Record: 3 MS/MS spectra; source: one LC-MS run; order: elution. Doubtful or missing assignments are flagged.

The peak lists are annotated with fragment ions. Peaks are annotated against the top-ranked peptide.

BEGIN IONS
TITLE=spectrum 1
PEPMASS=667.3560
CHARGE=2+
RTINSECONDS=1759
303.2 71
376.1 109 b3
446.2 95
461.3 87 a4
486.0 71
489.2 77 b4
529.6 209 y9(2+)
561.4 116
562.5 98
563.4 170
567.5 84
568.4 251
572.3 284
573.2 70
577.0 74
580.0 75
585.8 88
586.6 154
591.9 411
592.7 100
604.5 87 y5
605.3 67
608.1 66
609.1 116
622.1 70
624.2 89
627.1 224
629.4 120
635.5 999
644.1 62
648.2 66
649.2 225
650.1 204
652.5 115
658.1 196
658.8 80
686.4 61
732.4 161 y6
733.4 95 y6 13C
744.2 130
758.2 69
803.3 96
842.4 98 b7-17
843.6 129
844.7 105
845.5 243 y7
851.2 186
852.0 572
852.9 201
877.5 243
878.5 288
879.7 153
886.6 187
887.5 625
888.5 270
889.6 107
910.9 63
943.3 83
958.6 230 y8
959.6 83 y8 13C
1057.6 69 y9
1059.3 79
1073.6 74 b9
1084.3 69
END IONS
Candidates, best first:
* M(+15.99)EVILKEDVNK (likely)

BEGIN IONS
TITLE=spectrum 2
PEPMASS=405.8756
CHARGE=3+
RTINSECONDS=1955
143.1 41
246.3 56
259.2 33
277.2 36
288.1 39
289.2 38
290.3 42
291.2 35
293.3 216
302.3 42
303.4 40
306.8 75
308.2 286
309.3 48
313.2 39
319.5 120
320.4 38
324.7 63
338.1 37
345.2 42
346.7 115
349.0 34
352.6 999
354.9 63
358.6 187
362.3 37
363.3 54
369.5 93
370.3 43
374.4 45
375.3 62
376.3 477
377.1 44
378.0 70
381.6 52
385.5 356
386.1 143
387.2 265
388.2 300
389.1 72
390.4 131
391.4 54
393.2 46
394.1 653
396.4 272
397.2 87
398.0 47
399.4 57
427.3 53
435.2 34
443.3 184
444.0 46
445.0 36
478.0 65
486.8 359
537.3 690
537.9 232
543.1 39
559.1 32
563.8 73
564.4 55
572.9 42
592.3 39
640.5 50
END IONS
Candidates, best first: not identified

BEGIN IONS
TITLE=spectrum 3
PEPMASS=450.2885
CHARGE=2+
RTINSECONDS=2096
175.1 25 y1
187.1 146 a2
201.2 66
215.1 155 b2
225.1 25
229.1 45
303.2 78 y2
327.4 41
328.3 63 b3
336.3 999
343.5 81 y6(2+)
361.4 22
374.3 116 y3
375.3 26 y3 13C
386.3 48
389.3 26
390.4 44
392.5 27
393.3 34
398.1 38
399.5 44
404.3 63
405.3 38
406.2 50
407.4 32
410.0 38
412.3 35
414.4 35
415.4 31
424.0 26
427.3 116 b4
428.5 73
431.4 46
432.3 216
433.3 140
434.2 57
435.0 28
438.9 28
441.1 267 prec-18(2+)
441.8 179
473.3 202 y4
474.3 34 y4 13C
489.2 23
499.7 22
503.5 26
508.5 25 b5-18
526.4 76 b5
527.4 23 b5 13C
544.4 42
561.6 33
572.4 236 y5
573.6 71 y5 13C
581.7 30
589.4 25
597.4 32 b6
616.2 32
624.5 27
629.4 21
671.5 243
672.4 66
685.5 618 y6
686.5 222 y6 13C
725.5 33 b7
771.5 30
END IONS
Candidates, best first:
* TILVVAQR (confident)
Molecular formula: C40H74N12O11 | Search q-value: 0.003

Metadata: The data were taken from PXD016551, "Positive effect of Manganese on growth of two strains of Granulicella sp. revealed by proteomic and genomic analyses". The sample was sourced from Granulicella sp. The study tests how manganese, the trace element that best enhanced growth, changes the cytosolic proteome of two Acidobacteria strains (Granulicella sp. 5B5 and WH15) isolated from decaying wood. Cultures grown in PSYL5 medium with MnCl2 or without trace elements were harvested at day 4 in triplicate, and protein lanes were cut into gel slices for LC-MS/MS. Sample details: strain: 5B5; genome: CP046444; material: cells (cytosolic protein extract); time: day 4 of growth; medium: PSYL5 medium. Peptides were generated by digestion with trypsin. Spectra were acquired by CID fragmentation; the instrument was LTQ Orbitrap Velos. Expect fragment mass errors of up to 0.5 m/z.